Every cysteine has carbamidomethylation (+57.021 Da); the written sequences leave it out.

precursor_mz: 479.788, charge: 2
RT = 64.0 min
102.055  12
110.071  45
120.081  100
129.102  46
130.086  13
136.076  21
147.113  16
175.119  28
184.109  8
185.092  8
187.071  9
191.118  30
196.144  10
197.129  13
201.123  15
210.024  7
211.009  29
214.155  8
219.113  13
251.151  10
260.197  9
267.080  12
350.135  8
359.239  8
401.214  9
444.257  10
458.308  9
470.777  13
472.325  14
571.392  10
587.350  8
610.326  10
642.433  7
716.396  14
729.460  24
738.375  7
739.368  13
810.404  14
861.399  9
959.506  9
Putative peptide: QTSAVIALR, 99%
Modified residues: none
Theoretical neutral mass: 957.5607 Da
Matched intensity: 16%
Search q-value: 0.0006
Neutral mass: 957.561 Da
Identified fragments: y1 = 175.119 | y3 = 359.239 | p-H2O²⁺ = 470.777 | y4 = 472.325 | y5 = 571.392 | y6 = 642.433 | y7 = 729.460

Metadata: Sample: Sus scrofa domesticus. Digestion: trypsin. MS2 spectra: HCD, acquired on Q Exactive HF.